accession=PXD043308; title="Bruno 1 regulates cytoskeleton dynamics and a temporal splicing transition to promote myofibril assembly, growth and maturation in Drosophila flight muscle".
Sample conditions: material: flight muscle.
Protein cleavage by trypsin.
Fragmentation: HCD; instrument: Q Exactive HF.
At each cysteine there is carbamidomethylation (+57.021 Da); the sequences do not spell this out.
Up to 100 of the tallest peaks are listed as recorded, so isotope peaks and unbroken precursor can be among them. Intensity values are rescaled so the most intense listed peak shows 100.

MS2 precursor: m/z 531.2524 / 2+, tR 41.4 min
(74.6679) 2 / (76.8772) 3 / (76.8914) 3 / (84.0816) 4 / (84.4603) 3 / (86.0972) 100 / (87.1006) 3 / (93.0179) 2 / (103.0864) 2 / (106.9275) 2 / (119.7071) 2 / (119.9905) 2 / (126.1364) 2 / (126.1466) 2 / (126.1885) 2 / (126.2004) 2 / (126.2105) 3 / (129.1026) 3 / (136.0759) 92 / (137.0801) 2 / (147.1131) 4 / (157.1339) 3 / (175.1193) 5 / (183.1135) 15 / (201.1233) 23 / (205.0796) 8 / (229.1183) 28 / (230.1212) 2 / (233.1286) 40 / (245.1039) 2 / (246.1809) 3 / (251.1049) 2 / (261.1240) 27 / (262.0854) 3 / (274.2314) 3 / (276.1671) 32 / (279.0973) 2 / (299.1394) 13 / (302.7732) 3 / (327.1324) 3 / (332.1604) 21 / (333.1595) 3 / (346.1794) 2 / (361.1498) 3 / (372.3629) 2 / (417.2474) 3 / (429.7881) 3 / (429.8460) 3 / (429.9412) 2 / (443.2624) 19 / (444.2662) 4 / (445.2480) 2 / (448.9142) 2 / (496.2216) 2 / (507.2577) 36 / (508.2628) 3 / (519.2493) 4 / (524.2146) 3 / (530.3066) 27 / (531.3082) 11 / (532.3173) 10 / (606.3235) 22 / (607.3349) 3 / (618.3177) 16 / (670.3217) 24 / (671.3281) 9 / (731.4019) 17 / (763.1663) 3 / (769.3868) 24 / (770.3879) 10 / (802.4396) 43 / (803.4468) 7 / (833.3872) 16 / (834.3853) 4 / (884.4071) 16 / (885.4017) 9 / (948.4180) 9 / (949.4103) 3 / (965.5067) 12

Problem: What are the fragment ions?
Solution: 147.1131 -> y1 +K, 246.1809 -> y2 +V, 507.2577 -> y5 +GGM[+15.9949], 670.3217 -> y6 +Y, 833.3872 -> y7 +Y, 948.4180 -> y8 +D, 229.1183 -> b2 +ID, 129.1026 -> y1-H2O, 443.2624 -> y5-CH4SO, 606.3235 -> y6-CH4SO, 769.3868 -> y7-CH4SO, 201.1233 -> a2, 251.1049 -> int. DY-CO, 262.0854 -> int. GGM[+15.9949], 279.0973 -> int. DY, 299.1394 -> int. YY-CO, 327.1324 -> int. YY, 84.0816 -> immonium K-NH3, 86.0972 -> immonium L/I, 136.0759 -> immonium Y, 87.1006 -> immonium L/I isotope, 137.0801 -> immonium Y isotope, 230.1212 -> b2 isotope, 444.2662 -> y5-CH4SO isotope, 508.2628 -> y5 isotope, 671.3281 -> y6 isotope, 770.3879 -> y7-CH4SO isotope, 834.3853 -> y7 isotope

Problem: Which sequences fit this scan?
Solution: IDYYGGM[+15.9949]VK
Certainty: very high